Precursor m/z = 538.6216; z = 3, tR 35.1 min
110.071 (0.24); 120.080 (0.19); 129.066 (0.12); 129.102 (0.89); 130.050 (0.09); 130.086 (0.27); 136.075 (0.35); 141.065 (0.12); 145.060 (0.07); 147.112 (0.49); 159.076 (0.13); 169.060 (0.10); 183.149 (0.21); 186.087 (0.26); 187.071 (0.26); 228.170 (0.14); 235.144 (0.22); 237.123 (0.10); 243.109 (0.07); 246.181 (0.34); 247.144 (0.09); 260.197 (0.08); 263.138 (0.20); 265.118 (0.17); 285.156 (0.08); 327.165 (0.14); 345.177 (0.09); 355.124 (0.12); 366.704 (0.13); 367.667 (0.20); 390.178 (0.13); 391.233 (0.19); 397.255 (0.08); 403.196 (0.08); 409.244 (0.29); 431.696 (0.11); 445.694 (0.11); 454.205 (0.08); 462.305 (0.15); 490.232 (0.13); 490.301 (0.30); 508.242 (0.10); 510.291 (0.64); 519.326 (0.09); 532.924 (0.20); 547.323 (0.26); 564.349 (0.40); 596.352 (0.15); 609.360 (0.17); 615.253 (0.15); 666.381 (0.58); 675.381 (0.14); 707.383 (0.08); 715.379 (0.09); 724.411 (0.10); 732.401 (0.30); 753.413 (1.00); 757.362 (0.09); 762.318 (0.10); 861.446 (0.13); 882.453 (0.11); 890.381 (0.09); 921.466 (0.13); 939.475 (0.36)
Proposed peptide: KVYVGQGESGVTYVK (confidence 0.99)
Mods: none
Elemental formula: C73H116N18O23
Theoretical neutral mass: 1612.8461 Da
Precursor error: -1.9 ppm
Matched intensity: 71%
Cleavages seen: 13 of 14
Precursor neutral mass: 1612.843 Da
Order not shown by the fragments: K1-V2
Identified fragments:
147.112,y1
246.181,y2
409.244,y3
510.291,y4
609.360,y5
666.381,y6
753.413,y7
882.453,y8
939.475,y9
228.170,b2
391.233,b3
490.301,b4
547.323,b5
675.381,b6
732.401,b7
366.704,b7++
861.446,b8
129.102,y1-H2O
130.086,y1-NH3
921.466,y9-H2O
715.379,b7-NH3
462.305,a4
519.326,a5
145.060,internal SG
159.076,internal GE-CO
169.060,internal GE-H2O
186.087,internal GQ
187.071,internal GE
235.144,internal VY-CO
237.123,internal TY-CO
243.109,internal GQG
263.138,internal VY
265.118,internal TY
285.156,internal VGQ
345.177,internal SGVT
136.075,imm(Y)

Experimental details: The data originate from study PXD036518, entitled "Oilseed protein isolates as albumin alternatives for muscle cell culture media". Conditions of this sample: organism: Brassica napus; material: rapeseed protein isolate; extract: alkaline extraction, acid precipitation, soluble at pH 7.2, ultrafiltration 3 kDa. The protein sample was treated with trypsin for digestion. Acquisition: HCD on Orbitrap Exploris 480.